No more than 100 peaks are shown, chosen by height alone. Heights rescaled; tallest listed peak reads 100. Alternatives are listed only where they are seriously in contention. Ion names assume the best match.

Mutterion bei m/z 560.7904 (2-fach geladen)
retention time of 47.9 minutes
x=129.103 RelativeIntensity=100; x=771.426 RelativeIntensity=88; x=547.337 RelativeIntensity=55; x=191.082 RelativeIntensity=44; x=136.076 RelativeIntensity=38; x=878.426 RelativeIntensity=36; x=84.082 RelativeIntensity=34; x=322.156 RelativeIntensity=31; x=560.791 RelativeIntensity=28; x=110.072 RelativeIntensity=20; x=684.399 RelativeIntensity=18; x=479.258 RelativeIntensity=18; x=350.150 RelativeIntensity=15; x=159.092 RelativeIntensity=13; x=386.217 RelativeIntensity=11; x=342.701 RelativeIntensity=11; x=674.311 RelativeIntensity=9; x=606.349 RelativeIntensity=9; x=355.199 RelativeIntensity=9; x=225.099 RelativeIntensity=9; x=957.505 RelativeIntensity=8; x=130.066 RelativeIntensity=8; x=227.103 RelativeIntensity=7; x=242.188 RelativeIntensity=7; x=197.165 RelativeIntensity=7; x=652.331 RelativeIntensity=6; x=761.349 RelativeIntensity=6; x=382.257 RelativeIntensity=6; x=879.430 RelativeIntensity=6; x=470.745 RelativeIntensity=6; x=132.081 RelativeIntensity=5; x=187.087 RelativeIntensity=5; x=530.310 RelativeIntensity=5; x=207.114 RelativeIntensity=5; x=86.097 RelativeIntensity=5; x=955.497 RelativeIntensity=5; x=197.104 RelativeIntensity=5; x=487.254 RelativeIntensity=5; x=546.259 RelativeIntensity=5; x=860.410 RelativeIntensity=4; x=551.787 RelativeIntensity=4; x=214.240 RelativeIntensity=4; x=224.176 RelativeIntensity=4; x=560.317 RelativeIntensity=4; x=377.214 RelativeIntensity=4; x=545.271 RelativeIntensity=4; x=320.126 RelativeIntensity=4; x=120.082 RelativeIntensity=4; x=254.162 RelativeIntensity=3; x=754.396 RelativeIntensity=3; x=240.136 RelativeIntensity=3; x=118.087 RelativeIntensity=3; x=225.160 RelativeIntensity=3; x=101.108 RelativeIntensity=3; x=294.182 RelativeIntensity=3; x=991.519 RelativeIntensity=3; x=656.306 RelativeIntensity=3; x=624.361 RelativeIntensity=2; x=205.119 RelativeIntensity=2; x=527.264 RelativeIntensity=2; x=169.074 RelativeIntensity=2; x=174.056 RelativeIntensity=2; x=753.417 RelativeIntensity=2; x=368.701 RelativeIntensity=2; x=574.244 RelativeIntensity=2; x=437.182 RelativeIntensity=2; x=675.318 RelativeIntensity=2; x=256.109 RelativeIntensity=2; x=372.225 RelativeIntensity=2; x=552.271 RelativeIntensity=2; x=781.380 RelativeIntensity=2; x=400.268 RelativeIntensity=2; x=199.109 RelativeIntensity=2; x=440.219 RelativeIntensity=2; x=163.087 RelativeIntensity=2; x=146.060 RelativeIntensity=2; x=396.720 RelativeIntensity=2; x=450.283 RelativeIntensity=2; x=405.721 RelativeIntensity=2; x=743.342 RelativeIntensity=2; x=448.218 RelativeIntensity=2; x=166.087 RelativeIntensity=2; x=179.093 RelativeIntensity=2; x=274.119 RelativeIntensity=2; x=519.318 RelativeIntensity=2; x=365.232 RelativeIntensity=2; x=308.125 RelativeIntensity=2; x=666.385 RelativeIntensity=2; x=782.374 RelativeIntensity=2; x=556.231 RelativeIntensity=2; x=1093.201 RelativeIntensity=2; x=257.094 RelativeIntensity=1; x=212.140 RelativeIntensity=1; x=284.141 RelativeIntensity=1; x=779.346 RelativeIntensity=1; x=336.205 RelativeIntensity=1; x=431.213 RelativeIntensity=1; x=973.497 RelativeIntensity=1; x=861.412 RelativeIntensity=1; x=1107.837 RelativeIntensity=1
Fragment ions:
84.082 → imm. K-NH3
101.108 → imm. K
110.072 → imm. H
120.082 → imm. F
136.076 → imm. Y
159.092 → imm. W
166.087 → y1+
197.104 → int(SH-CO)
225.099 → int(SH)
254.162 → int(PR)
256.109 → int(WS-H2O)
274.119 → int(WS)
294.182 → y2+
322.156 → a2+
342.701 → y5++
350.150 → b2+
377.214 → y6-H2O++
382.257 → int(PRK)
386.217 → y6++
437.182 → b3+
450.283 → y3+
470.745 → y7-NH3++
479.258 → y7++
519.318 → int(HPRK)
530.310 → y4-NH3+
547.337 → y4+
551.787 → p-H2O++
552.271 → p-NH3++
556.231 → b4-H2O+
560.791 → p++
574.244 → b4+
684.399 → y5+
753.417 → y6-H2O+
754.396 → y6-NH3+
771.426 → y6+
955.497 → b7+
957.505 → y7+
Candidates: {"YWSHPRKF": 0.99}
PTMs: none | Precursor error: +4.3 ppm | Matched intensity: 55% | Bonds covered: 7 of 7 | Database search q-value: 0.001 | Order not shown by the fragments: none

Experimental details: Organism(s): Homo sapiens. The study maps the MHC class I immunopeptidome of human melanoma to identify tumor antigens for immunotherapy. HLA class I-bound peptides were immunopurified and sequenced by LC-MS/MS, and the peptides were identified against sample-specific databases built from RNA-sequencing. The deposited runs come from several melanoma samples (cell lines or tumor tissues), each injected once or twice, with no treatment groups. Recorded for this sample: extract: MHC class I immunoprecipitated peptides. These are peptides measured without any protease digest. The peptides were measured on orbitrap.